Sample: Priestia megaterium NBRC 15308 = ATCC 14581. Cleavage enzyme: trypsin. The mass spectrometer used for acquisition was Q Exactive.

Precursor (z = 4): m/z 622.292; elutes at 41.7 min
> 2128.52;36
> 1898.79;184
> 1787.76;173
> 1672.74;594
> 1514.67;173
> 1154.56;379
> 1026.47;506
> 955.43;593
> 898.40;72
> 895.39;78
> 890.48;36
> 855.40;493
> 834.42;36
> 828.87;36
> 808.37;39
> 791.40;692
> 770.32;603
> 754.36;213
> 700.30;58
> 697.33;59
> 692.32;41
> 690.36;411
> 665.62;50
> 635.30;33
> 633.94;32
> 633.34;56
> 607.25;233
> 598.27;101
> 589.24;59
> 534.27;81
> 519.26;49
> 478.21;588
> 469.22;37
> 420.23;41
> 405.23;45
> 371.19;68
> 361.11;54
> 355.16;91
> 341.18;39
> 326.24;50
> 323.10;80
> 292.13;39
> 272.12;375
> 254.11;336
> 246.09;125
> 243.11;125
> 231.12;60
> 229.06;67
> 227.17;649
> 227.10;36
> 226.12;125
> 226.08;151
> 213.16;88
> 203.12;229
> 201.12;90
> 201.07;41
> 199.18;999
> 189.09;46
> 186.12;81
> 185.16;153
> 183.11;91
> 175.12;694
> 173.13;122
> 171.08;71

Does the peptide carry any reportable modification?
No modification to report.

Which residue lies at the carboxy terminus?
Arginine, R.

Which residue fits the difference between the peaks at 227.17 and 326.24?
The interval measures 99.07 and matches valine (V), residue mass 99.07.

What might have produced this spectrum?
ILVMNQDGTMNDKAGKYEGMDR
P(correct): 99%

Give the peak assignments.
y1+ = 175.12 | int. LV-CO = 185.16 | int. GK = 186.12 | a2+ = 199.18 | int. VM-CO = 203.12 | int. LV = 213.16 | b2+ = 227.17 | int. VM = 231.12 | int. NQ = 243.11 | int. MN = 246.09 | b3+ = 326.24 | int. MND = 361.11 | y4+ = 478.21 | y5-H2O+ = 589.24 | y5+ = 607.25 | y11++ = 635.30 | y12++ = 692.32 | y6+ = 770.32 | y14++ = 808.37 | y7+ = 898.40 | y8+ = 955.43 | y9+ = 1026.47 | y10+ = 1154.56 | y13+ = 1514.67 | y15+ = 1672.74 | y16+ = 1787.76 | y17-NH3+ = 1898.79

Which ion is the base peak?
The signal at m/z 199.18 is annotated a2+: the first 2 residues (IL), charge 1+, minus CO.

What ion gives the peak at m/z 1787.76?
m/z 1787.76 represents y16+, namely the last 16 residues (DGTMNDKAGKYEGMDR), charge 1+.